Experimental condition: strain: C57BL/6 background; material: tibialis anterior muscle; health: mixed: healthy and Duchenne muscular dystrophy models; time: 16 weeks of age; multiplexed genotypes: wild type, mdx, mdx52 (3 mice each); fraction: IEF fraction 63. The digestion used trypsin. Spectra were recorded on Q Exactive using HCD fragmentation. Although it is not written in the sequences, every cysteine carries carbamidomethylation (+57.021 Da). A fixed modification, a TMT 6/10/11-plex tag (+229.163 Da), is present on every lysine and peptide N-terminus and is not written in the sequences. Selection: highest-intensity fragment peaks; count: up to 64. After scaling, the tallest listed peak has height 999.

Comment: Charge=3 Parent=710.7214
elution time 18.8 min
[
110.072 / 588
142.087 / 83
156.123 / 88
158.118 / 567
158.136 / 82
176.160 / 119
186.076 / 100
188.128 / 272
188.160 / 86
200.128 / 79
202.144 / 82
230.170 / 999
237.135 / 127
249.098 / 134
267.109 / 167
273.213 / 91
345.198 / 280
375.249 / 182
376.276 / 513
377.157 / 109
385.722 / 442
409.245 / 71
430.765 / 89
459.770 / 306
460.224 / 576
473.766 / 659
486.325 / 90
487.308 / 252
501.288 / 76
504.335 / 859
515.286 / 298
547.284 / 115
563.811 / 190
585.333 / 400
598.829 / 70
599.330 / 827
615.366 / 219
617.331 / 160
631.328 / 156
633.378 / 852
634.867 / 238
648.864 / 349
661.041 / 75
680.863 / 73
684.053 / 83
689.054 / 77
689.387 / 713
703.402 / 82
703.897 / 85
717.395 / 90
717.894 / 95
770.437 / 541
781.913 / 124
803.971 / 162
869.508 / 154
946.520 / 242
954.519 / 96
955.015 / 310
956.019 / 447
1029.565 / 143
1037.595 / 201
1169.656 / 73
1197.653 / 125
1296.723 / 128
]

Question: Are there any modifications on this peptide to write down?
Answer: Yes, record oxidation on M5.

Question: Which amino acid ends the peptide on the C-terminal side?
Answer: It is lysine (K).

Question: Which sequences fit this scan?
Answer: DDKEM(+15.99)PAVHEQK
Est. probability: 99%

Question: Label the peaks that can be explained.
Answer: 376.276 -> y1 | 504.335 -> y2 | 633.378 -> y3 | 770.437 -> y4 | 385.722 -> y4++ | 869.508 -> y5 | 1037.595 -> y7 | 345.198 -> b1 | 460.224 -> b2 | 409.245 -> b3++ | 946.520 -> b4 | 473.766 -> b4++ | 547.284 -> b5++ | 631.328 -> b7++ | 680.863 -> b8++ | 486.325 -> y2-H2O | 487.308 -> y2-NH3 | 615.366 -> y3-H2O | 1029.565 -> b5-CH4SO | 1197.653 -> b7-CH4SO | 1296.723 -> b8-CH4SO | 689.387 -> prec-CH4SO+++ | 237.135 -> internal VH | 249.098 -> internal HE-H2O | 267.109 -> internal HE | 110.072 -> imm H | 230.170 -> tag ion

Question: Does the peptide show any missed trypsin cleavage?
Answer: Yes; the enzyme missed 1, after K3.

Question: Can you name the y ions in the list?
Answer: y1, y2, y3, y4, y5 and y7.

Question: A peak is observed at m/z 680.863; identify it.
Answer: The peak at m/z 680.863 comes from b8++, that is, the first 8 residues (DDKEMPAV), charge 2+.